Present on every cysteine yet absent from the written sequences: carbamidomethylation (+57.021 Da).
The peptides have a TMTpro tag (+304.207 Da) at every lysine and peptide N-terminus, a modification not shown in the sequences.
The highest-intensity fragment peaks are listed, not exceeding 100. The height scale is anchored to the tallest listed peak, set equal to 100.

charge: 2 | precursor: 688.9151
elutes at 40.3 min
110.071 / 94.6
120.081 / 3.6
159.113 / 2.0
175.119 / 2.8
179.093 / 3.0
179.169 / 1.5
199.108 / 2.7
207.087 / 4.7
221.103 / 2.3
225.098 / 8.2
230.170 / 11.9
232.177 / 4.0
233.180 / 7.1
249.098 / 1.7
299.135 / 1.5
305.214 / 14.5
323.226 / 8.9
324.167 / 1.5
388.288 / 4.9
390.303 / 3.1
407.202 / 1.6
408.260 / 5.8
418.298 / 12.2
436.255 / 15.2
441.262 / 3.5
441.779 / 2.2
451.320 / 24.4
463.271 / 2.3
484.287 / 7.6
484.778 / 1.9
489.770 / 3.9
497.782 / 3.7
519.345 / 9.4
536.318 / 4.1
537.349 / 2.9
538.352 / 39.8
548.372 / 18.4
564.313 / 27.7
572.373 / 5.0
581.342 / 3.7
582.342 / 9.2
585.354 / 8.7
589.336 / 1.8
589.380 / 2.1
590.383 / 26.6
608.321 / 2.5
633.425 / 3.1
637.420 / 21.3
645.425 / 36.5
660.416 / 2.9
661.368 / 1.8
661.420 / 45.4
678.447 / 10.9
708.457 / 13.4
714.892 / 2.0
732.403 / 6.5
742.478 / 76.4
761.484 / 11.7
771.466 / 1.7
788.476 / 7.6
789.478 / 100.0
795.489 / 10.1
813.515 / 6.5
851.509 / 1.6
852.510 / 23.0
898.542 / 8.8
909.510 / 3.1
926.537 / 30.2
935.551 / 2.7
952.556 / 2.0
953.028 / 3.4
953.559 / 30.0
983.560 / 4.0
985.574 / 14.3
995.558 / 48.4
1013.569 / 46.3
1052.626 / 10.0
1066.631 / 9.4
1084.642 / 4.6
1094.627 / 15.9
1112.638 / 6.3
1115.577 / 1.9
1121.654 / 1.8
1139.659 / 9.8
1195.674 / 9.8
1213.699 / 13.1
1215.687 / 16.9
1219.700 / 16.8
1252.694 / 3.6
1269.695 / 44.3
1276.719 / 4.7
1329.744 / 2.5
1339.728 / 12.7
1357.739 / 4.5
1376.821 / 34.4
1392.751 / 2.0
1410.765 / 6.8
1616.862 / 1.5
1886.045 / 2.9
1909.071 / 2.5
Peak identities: 451.32 [y1], 548.37 [y2], 645.43 [y3], 742.48 [y4], 813.52 [y5], 436.26 [b1], 564.31 [b2], 732.40 [b4], 408.26 [a1], 536.32 [a2], 1376.82 [precursor], 305.21 [intact tag]
Proposed sequence: MQAPPPK, probability 99%
Chemical formula: C50[13C]14H107N11[15N]4O15S
Theoretical neutral mass: 1375.8143 Da
Error: +1.0 ppm
Matched intensity: 22%
Backbone bonds with an ion: 6 of 6
Likely interfering peptide: ITAAQHSVTGSAVSK [z=3] - 519.35 [b2], 538.35 [y2], 590.38 [b3], 637.42 [y3], 661.42 [b4], 708.46 [y4], 789.48 [b5], 795.49 [y5], 852.51 [y6], 926.54 [b6], 953.56 [y7], 1013.57 [b7], 1052.63 [y8], 1112.64 [b8], 1139.66 [y9], 1276.72 [y10], 1357.74 [b11]

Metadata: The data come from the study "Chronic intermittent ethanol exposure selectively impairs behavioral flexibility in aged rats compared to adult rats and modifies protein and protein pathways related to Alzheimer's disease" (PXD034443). Source species: Rattus norvegicus. Sample details: material: hippocampus; time: aged (70 weeks old at start); tmt mix: ethanol gavage and water gavage rats; fraction: 10. The proteins underwent trypsin digestion. What were the spectra measured on? Q Exactive HF.